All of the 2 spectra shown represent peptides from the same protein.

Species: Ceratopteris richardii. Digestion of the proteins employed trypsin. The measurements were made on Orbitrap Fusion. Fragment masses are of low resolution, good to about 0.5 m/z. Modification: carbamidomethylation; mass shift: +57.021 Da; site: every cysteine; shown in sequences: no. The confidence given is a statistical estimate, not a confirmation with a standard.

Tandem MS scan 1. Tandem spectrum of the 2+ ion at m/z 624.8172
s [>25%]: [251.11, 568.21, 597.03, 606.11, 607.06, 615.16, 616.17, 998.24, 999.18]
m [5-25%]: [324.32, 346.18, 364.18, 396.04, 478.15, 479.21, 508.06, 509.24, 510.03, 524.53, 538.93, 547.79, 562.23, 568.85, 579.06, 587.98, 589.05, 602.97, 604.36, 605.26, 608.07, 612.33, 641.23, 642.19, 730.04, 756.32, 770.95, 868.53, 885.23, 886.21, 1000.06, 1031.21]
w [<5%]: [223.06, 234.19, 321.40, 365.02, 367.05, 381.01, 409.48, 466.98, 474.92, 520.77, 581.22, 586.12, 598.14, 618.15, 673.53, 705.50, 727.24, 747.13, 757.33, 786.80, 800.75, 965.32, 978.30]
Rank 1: LHIEDYPYAK, 0.99
What each peak is:
a2: 223.06
b2: 251.11
b3-H2O: 346.18
b3: 364.18
b3 13C: 365.02
y3: 381.01
y4: 478.15
y9 2+: 568.21
y5: 641.23
y5 13C: 642.19
y6: 756.32
y7: 885.23
y7 13C: 886.21
y8: 998.24
y8 13C: 999.18
b8: 1031.21

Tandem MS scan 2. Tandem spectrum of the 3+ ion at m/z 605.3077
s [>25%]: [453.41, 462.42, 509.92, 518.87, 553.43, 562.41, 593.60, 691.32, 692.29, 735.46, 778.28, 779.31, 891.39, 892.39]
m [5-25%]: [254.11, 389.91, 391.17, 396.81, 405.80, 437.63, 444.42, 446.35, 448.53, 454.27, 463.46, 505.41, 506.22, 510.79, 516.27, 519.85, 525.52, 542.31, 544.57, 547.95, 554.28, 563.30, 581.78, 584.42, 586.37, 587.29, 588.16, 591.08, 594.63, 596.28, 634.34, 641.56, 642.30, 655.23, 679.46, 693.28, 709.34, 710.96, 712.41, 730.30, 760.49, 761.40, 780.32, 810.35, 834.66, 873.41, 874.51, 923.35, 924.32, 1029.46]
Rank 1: TAAHEAQTLLSGENPFK, 0.99
What each peak is:
y3: 391.17
b8-H2O 2+: 396.81
b8 2+: 405.80
y8 2+: 446.35
b9-H2O 2+: 453.41
b9 2+: 462.42
b10-H2O 2+: 509.92
b10 2+: 518.87
y10 2+: 553.43
b11 2+: 562.41
b12-H2O 2+: 581.78
b12 2+: 591.08
y5: 634.34
b13 2+: 655.23
y6: 691.32
y6 13C: 692.29
b7: 709.34
b14 2+: 712.41
y7: 778.28
y7 13C: 779.31
b8: 810.35
b16 2+: 834.66
y8-H2O: 873.41
y8-H2O 13C: 874.51
y8: 891.39
y8 13C: 892.39
b9: 923.35

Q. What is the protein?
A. Lipoxygenase (KP509_07G087700, A0A8T2UK21).

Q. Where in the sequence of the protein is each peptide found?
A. TAAHEAQTLLSGENPFK (262-278), LHIEDYPYAK (588-597).

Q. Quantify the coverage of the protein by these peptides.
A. The covered part amounts to 27 of 822 residues (3%).